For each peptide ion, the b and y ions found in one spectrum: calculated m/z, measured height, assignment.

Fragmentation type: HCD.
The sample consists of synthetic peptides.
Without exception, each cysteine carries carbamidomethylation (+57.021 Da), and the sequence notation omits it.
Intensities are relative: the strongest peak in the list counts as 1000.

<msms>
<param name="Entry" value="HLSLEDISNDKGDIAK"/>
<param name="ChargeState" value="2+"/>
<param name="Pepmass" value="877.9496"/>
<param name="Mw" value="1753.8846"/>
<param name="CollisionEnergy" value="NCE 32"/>
<mz>147.1128 218.1499 251.1503 331.2340 338.1823 446.2609 451.2664 503.2824 580.3090 631.3774 655.3228 695.3359 709.3621 712.8362 746.4043 752.8781 769.3783 804.8969 808.4199 809.4202 860.4472 947.4792 1060.5634 1124.5219 1175.5902 1252.6168 1304.6328 1417.7169 1424.6652 1504.7489 1537.7493 1617.8330</mz>
<rel_int>93 107 1000 107 133 27 40 120 80 160 13 160 13 93 53 53 27 27 120 107 107 147 107 53 107 13 93 67 40 333 13 53</rel_int>
<annotation>"y1" "y2" "b2" "y3" "b3" "y4" "b4" "y5" "b5" "y6" "b12++" "b6" "y13++" "b13++" "y7" "y14++" "b14++" "b15++" "b7" "y15++" "y8" "y9" "y10" "b10" "y11" "b11" "y12" "y13" "b13" "y14" "b14" "y15"</annotation>
</msms>

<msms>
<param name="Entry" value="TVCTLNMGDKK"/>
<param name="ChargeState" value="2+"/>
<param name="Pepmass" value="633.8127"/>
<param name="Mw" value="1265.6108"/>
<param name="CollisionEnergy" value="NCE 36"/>
<mz>147.1128 201.1234 275.2078 361.1540 447.2562 533.7546 578.2966 692.3396 805.4236 906.4713 1066.5020</mz>
<rel_int>180 430 400 50 290 150 300 380 500 590 1000</rel_int>
<annotation>"y1" "b2" "y2" "b3" "y4" "y9++" "y5" "y6" "y7" "y8" "y9"</annotation>
</msms>

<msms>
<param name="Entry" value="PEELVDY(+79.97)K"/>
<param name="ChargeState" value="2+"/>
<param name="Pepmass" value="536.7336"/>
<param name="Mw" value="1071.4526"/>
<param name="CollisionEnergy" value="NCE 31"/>
<mz>147.1128 227.1026 356.1452 390.1425 469.2293 505.1694 568.2977 604.2378 683.3246 717.3219 846.3645 975.4070</mz>
<rel_int>150 760 510 1000 220 580 50 500 140 420 540 410</rel_int>
<annotation>"y1" "b2" "b3" "y2" "b4" "y3" "b5" "y4" "b6" "y5" "y6" "y7"</annotation>
</msms>

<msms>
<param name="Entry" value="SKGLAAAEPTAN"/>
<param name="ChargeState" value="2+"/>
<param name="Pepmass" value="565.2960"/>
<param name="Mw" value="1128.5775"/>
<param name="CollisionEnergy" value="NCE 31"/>
<mz>133.0608 204.0979 216.1343 305.1456 364.7005 386.2398 402.1983 413.2269 457.2769 463.7507 528.3140 531.2409 599.3511 728.3937 825.4465 926.4942 997.5313</mz>
<rel_int>400 170 130 30 20 70 490 30 150 60 220 30 280 1000 40 250 210</rel_int>
<annotation>"y1" "y2" "b2" "y3" "b8++" "b4" "y4" "b9++" "b5" "b10++" "b6" "y5" "b7" "b8" "b9" "b10" "b11"</annotation>
</msms>

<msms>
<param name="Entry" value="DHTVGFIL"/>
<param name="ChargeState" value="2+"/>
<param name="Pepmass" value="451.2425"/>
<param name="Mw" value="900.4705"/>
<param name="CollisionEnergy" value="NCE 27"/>
<mz>132.1019 245.1860 253.0931 354.1408 453.2092 510.2307 657.2991 770.3832</mz>
<rel_int>480 100 60 60 60 180 1000 310</rel_int>
<annotation>"y1" "y2" "b2" "b3" "b4" "b5" "b6" "b7"</annotation>
</msms>